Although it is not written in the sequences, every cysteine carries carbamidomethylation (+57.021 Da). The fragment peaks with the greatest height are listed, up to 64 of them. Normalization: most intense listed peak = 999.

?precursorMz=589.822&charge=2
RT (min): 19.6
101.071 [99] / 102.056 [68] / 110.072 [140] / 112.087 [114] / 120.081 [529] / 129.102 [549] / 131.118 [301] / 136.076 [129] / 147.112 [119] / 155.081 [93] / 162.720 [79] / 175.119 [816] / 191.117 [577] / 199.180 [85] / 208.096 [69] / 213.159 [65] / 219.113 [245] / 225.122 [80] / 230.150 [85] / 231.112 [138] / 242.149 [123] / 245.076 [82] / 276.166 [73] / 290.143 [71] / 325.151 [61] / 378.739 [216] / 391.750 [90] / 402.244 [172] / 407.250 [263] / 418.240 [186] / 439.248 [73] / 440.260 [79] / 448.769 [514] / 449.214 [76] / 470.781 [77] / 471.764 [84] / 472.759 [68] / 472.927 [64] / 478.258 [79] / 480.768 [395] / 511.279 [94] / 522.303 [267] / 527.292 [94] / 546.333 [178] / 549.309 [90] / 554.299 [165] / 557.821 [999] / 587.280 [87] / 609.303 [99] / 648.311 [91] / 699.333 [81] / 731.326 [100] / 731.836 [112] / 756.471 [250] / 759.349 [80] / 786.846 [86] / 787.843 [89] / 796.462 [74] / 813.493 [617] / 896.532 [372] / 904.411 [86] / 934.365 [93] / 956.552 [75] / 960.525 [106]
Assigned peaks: [(112.087, "immonium R-NH3"), (120.081, "immonium F"), (155.081, "internal GP"), (175.119, "y1"), (191.117, "a2"), (219.113, "b2"), (290.143, "y2"), (378.739, "y6 2+"), (407.250, "y7 2+"), (418.240, "y3"), (448.769, "y8-CH4SO 2+"), (471.764, "y8-H2O 2+"), (480.768, "y8 2+"), (522.303, "y9-CH4SO 2+"), (546.333, "y4"), (554.299, "y9 2+"), (557.821, "precursor-CH4SO 2+"), (756.471, "y6"), (796.462, "y7-NH3"), (813.493, "y7"), (896.532, "y8-CH4SO"), (960.525, "y8")]
Suggested sequence: AFM(ox)GPLKKDR - 0.99
Mods: oxidation on M3 | Formula: C52H87N15O14S | Share of listed intensity explained: 61% | Cleavages seen: 8 of 9 | Protein's organism: Homo sapiens | Neutral mass: 1177.629 Da | Residues the ladder does not order: P5-L6

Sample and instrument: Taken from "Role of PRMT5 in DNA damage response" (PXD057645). Organism(s): Homo sapiens. The peptides come from proteins digested with trypsin. Note that the data were acquired on Orbitrap Exploris 240 with HCD fragmentation.